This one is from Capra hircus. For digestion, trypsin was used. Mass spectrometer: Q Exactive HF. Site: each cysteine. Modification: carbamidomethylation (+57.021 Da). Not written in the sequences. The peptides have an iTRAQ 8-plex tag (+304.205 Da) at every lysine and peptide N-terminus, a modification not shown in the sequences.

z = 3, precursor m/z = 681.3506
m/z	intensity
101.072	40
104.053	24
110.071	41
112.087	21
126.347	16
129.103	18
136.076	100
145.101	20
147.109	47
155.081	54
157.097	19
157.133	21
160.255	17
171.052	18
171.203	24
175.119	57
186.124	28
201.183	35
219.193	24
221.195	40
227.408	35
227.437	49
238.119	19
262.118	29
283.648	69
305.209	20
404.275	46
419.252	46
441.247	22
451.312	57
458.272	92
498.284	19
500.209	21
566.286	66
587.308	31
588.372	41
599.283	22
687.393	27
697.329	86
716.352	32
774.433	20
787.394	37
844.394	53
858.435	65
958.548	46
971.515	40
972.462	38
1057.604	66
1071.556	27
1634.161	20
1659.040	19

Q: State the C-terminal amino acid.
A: Arginine, written R.

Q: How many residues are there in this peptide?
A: 15 residues long.

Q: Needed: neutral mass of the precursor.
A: It comes to 2041.030 Da, via (m/z − 1.00728) × 3.

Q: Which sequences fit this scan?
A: NM(+15.99)MFQVLAAEEPSVR
Confidence: 0.99

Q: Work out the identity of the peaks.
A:
y1 +R	175.119
y4 +PSV	458.272
y5 +E	587.308
y6 +E	716.352
y7 +A	787.394
y8 +A	858.435
y9 +L	971.515
b1 +N	419.252
b2 +M(+15.99)	566.286
b3 +M	697.329
b4 +F	844.394
b5 +Q	972.462
y4-NH3	441.247
immonium Q	101.072
immonium M	104.053
immonium R-NH3	112.087